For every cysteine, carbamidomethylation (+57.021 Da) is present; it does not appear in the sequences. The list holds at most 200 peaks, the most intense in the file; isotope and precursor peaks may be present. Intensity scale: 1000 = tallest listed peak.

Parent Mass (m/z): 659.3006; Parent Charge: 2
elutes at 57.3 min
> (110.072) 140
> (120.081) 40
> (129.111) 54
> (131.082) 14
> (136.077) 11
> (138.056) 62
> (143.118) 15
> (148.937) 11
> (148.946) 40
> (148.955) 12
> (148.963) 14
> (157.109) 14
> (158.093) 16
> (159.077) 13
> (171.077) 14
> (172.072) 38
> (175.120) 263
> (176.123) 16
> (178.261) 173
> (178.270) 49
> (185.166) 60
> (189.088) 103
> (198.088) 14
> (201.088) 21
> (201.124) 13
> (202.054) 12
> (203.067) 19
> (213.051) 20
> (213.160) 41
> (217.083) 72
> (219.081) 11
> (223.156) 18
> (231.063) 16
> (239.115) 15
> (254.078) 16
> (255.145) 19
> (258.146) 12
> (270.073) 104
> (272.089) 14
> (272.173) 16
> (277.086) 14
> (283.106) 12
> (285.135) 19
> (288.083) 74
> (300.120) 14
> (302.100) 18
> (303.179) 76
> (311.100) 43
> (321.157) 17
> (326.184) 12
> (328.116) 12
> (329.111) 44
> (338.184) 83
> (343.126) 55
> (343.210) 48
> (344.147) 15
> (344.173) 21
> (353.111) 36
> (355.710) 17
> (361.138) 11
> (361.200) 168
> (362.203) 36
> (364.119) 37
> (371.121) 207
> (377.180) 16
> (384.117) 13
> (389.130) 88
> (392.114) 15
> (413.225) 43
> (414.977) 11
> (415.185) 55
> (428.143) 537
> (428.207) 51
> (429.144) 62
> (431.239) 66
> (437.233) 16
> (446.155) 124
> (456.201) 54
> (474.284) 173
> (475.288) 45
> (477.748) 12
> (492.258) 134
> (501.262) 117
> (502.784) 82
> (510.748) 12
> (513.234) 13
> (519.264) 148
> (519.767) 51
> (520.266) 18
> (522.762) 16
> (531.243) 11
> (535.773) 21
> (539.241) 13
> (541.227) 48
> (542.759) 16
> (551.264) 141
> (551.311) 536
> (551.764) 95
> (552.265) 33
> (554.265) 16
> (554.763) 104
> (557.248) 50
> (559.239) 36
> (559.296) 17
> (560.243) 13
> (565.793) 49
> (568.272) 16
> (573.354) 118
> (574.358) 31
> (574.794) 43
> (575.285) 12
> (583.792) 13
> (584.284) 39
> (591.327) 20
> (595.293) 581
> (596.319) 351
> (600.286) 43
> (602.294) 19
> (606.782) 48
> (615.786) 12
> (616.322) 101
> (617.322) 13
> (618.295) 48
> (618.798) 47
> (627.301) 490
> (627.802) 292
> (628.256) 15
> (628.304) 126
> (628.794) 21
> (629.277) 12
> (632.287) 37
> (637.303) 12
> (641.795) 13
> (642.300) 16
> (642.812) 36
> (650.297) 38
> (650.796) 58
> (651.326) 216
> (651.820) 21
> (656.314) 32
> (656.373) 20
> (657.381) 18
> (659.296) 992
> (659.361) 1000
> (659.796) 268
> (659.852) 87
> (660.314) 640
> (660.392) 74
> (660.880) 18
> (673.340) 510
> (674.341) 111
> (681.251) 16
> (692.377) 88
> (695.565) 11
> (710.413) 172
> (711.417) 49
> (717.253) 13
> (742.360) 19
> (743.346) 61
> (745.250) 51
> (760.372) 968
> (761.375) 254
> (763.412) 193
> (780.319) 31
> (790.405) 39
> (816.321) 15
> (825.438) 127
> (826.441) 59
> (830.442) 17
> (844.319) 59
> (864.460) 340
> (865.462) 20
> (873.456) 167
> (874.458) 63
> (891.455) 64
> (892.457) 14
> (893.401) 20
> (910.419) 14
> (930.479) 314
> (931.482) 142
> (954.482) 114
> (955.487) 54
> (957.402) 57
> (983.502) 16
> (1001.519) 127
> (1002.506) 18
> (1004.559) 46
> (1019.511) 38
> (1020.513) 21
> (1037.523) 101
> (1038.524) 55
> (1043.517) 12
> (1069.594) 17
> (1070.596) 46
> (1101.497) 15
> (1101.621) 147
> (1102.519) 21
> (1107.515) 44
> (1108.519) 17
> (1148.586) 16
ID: SEM(ox)EDHVIWR
Estimated confidence: 0.99
Molecular formula: C56H84N16O19S
Mass error: +3.6 ppm
Matched intensity: 30%
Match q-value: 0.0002
Protein: Hypothetical conserved protein (RHE_CH03908, Q2K3D2)
Protein positions: 118-127
Observed mass: 1316.587 Da
Residues whose order the peaks leave open: none
Annotation: 175.12 -> y1 | 361.20 -> y2 | 474.28 -> y3 | 573.35 -> y4 | 710.41 -> y5 | 355.71 -> y5^2+ | 825.44 -> y6 | 413.23 -> y6^2+ | 954.48 -> y7 | 477.75 -> y7^2+ | 551.26 -> y8^2+ | 615.79 -> y9^2+ | 217.08 -> b2 | 364.12 -> b3 | 745.25 -> b6 | 844.32 -> b7 | 957.40 -> b8 | 157.11 -> y1-H2O | 158.09 -> y1-NH3 | 344.17 -> y2-NH3 | 1037.52 -> y8-CH4SO | 519.26 -> y8-CH4SO^2+ | 606.78 -> y9-H2O^2+ | 300.12 -> b3-CH4SO | 681.25 -> b6-CH4SO | 780.32 -> b7-CH4SO | 893.40 -> b8-CH4SO | 189.09 -> a2 | 717.25 -> a6 | 816.32 -> a7 | 627.30 -> prec-CH4SO^2+ | 650.30 -> prec-H2O^2+ | 659.30 -> prec^2+ | 110.07 -> H immonium | 176.12 -> y1 isotope | 362.20 -> y2 isotope | 475.29 -> y3 isotope | 519.77 -> y8-CH4SO^2+ isotope | 520.27 -> y8-CH4SO^2+ 2nd isotope | 551.76 -> y8^2+ isotope | 552.27 -> y8^2+ 2nd isotope | 574.36 -> y4 isotope | 627.80 -> prec-CH4SO^2+ isotope | 628.30 -> prec-CH4SO^2+ 2nd isotope | 650.80 -> prec-H2O^2+ isotope | 659.80 -> prec^2+ isotope | 711.42 -> y5 isotope | 826.44 -> y6 isotope | 955.49 -> y7 isotope | 1038.52 -> y8-CH4SO isotope

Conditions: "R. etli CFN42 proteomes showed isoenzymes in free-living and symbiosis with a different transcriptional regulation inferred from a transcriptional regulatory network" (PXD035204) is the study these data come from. In terms of species, the sample is from Rhizobium etli CFN 42. Experimental condition: strain: CFN42; material: bacteroids from root nodules; setting: symbiosis with Phaseolus vulgaris; time: 18 days post-inoculation. The sample was digested using trypsin. Recorded with HCD fragmentation (instrument: LTQ).